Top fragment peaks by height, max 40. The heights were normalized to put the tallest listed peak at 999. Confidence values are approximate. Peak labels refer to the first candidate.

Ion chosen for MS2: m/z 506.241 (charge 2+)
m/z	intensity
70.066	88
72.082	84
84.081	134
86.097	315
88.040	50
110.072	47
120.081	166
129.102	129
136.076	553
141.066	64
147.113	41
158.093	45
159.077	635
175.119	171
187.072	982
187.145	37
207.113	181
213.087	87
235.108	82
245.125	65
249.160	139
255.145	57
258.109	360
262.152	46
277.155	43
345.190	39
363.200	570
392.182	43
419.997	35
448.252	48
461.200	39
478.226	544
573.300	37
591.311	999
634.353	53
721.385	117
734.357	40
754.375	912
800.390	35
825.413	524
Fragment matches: 86.097 imm. L/I; 88.040 a1; 136.076 imm. Y; 158.093 y1-NH3; 159.077 a2; 175.119 y1; 187.072 b2; 207.113 internal AY-CO; 235.108 internal AY; 245.125 y2-NH3; 249.160 internal YL-CO; 258.109 b3; 262.152 y2; 277.155 internal YL; 345.190 y3-H2O; 363.200 y3; 392.182 internal YLD; 461.200 y4-NH3; 478.226 y4; 573.300 y5-H2O; 591.311 y5; 754.375 y6; 825.413 y7
Sequence: DAAYLDTSR
Estimated confidence: confident
Modified residues: none
Monoisotopic mass: 1010.4669 Da
Bond coverage: 7 of 8
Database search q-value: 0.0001
Source protein: Cytidylate kinase (rpsA, A0A0B7GP67)
Residues: 200-208
Measured neutral mass: 1010.467 Da

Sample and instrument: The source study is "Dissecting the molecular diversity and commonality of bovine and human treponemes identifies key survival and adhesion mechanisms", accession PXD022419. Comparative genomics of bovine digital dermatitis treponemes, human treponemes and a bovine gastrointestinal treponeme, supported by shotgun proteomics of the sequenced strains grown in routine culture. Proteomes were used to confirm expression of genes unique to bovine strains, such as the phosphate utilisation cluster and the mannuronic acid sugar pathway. Conditions of this sample: organism: Treponema phagedenis; material: cell pellet. The peptides come from proteins digested with trypsin. MS instrument: Q Exactive.